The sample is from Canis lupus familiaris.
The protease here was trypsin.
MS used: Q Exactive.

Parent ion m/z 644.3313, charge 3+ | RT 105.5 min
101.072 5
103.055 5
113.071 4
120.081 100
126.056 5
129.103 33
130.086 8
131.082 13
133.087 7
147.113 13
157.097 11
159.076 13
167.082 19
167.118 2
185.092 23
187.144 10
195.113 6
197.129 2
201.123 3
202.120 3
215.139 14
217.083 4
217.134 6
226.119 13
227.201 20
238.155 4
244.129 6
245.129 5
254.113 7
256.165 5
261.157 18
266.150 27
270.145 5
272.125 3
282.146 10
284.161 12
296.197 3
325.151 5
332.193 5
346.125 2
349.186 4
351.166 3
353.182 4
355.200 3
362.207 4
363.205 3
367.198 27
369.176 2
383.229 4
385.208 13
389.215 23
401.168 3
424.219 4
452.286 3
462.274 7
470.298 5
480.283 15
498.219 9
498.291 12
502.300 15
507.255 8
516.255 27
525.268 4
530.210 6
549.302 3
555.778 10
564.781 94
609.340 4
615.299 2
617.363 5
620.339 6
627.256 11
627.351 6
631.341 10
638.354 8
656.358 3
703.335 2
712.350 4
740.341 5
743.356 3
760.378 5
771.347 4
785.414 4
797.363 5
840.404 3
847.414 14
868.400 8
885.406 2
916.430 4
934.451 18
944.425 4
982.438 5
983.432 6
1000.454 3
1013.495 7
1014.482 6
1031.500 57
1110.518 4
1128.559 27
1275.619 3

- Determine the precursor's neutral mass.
  The value is 1929.972 Da, the product of (m/z − 1.00728) and 3.

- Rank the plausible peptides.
  ASPSVTLFPPSSEELGANK
Confidence in the match: 0.99

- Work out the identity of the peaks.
  y1: 147.113
y2: 261.157
y2++: 131.082
y3: 332.193
y4: 389.215
y4++: 195.113
y5: 502.300
y6: 631.341
y7: 760.378
y8: 847.414
y9: 934.451
y10: 1031.500
y10++: 516.255
y11: 1128.559
y11++: 564.781
y12: 1275.619
b2: 159.076
b7: 656.358
y1-H2O: 129.103
y1-NH3: 130.086
y2-NH3: 244.129
y7-NH3: 743.356
y9-H2O: 916.430
y10-H2O: 1013.495
y10-NH3: 1014.482
y10-H2O++: 507.255
y11-H2O++: 555.778
b4-H2O: 325.151
b6-H2O: 525.268
b7-H2O: 638.354
b8-H2O: 785.414
internal-SP-CO: 157.097
internal-SP-H2O: 167.082
internal-SP: 185.092
internal-TL-CO: 187.144
internal-TL-H2O: 197.129
internal-VT: 201.123
internal-TL: 215.139
internal-SE: 217.083
internal-FP-CO: 217.134
internal-FP: 245.129
internal-SPS-H2O: 254.113
internal-PSV-H2O: 266.150
internal-SPS: 272.125
internal-PPS: 282.146
internal-PSV: 284.161
internal-SEE: 346.125
internal-TLF: 362.207
internal-PPSS: 369.176
internal-PSVT: 385.208
internal-PSSE: 401.168
internal-PPSSE: 498.219
internal-PSVTL: 498.291
internal-PSSEE: 530.210
immonium F: 120.081

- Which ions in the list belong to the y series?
  y1, y2, y3, y4, y5, y6, y7, y8, y9, y10, y11 and y12.

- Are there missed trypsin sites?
  Missed sites: 0.